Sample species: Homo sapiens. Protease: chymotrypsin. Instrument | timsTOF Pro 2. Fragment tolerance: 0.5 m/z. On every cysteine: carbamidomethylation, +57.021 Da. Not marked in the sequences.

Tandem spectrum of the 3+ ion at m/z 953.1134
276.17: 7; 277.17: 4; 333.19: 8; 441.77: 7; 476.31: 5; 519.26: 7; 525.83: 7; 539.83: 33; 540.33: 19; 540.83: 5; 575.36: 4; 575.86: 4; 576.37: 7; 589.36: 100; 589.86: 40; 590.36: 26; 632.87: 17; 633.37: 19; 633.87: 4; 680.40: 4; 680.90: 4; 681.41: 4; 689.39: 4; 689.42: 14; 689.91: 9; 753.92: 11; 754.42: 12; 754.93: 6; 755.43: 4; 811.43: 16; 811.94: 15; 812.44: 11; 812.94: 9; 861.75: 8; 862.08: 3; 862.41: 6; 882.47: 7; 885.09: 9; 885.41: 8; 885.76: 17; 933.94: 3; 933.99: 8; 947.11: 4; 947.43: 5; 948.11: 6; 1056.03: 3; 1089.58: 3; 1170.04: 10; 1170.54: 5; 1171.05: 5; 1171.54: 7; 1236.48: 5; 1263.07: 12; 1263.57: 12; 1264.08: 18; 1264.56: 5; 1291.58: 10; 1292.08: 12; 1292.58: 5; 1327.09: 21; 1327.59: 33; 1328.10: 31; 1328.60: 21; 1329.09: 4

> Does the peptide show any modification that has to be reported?
No modification to report.

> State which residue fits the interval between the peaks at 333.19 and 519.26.
The gap is 186.07, which matches tryptophan (W), residue mass 186.08.

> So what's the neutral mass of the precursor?
2856.318 Da, found by subtracting 1.00728 from the m/z and multiplying the difference by 3.

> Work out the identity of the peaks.
589.36 [b10++] | 539.83 [b9++] | 1327.59 [b23++] | 632.87 [b11++] | 811.43 [b14++] | 689.42 [b12++] | 1263.57 [b21++] | 1292.08 [b22++] | 753.92 [b13++] | 1170.04 [b20++] | 885.09 [b23+++] | 333.19 [y3] | 576.37 [a5] | 276.17 [y2] | 882.47 [b7] | 519.26 [y4] | 441.77 [b7++] | 1236.48 [y10] | 476.31 [b4] | 680.40 [b12-H2O++]

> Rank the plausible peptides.
KSFIKDYPVVSIEDPFDQDDWGAW
Conf.: 99%